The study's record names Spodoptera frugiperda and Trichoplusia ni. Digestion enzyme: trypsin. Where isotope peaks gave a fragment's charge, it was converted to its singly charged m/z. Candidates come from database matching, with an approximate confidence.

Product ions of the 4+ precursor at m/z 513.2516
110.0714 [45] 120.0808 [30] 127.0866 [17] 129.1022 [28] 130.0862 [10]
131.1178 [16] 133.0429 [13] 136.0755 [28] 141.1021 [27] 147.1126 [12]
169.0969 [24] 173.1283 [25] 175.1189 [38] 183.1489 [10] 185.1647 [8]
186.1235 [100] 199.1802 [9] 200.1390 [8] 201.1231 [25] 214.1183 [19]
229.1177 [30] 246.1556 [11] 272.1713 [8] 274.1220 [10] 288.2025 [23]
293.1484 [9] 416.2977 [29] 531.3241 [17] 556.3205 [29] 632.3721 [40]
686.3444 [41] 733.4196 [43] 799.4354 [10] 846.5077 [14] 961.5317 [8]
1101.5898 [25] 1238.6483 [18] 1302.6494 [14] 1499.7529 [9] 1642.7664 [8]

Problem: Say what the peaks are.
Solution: 175.1189 -> y1 +R, 288.2025 -> y2 +L, 416.2977 -> y3 +K, 531.3241 -> y4 +D, 632.3721 -> y5 +T, 733.4196 -> y6 +T, 846.5077 -> y7 +L, 961.5317 -> y8 +D, 1302.6494 -> y11 +HGM[Oxidation], 214.1183 -> b2 +NV, 200.1390 -> y3-NH3^2, 1101.5898 -> y10-CH4SO, 1238.6483 -> y11-CH4SO, 1499.7529 -> y13-CH4SO, 186.1235 -> a2, 201.1231 -> int DL-CO, 229.1177 -> int DL, 274.1220 -> int LC[Carbamidomethyl], 110.0714 -> immonium H, 120.0808 -> immonium F, 133.0429 -> immonium C(cam)

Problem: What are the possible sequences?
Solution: NVLC[Carbamidomethyl]NFHGM[Oxidation]DLTTDKLR, probability 99%

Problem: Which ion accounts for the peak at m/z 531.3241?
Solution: It is y4 at m/z 531.3241: the last 4 residues (DKLR), charge 1+.